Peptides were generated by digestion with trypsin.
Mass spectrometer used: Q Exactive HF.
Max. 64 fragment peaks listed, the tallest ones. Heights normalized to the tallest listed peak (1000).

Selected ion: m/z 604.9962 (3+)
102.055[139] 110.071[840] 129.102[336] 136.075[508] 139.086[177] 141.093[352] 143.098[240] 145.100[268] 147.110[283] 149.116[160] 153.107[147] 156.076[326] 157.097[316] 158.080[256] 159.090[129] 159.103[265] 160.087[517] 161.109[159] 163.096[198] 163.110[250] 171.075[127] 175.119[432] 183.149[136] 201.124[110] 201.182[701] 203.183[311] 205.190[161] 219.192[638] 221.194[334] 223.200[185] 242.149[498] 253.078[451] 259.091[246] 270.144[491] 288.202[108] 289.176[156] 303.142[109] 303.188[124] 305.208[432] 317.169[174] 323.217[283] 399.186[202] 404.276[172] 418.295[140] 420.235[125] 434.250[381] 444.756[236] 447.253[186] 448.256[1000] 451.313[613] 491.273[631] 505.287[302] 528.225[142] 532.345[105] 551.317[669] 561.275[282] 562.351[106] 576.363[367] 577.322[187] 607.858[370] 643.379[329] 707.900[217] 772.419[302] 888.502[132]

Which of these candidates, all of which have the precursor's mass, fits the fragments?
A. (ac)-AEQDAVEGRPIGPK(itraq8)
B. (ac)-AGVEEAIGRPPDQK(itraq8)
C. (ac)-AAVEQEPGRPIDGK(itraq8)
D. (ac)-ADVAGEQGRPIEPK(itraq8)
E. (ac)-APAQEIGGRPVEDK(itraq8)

(ac)-AGVEEAIGRPPDQK(itraq8), labeled B. The number of matched b and y ions is 1 for A, 12 for B, 1 for C, 3 for D and 1 for E.

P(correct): 99%
Annotation: y1 451.313, y5 888.502, y5^2 444.756, y7^2 551.317, y8^2 607.858, y9^2 643.379, y10^2 707.900, y11^2 772.419, b2 171.075, b3 270.144, b4 399.186, b5 528.225, y2-17 562.351, a3 242.149, E immonium 102.055